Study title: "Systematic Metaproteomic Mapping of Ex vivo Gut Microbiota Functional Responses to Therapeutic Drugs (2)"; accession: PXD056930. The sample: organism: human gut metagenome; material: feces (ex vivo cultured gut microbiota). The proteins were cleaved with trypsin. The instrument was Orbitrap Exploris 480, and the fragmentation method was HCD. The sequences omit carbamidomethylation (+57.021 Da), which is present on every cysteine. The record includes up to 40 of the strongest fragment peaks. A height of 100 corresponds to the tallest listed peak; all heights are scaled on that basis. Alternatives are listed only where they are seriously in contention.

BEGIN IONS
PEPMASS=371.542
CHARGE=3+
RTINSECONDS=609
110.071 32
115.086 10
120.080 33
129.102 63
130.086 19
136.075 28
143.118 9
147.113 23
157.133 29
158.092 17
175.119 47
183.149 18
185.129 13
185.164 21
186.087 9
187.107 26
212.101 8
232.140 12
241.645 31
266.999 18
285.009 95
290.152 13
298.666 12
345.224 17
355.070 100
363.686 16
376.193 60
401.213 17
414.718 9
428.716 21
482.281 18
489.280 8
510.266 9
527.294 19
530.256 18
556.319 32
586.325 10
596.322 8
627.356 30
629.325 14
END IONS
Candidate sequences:
1. GQKVNPISNR	99%
PTMs: none
Intensity explained: 18%
Cleavages seen: 5 of 9
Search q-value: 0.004
Order taken from the database: G1-Q2, K3-N5, S8-N9
Peak identities: a2 158.092, y1 175.119, b2 186.087, y3 376.193, y4 489.280, b5-NH3 510.266, b5 527.294, y5 586.325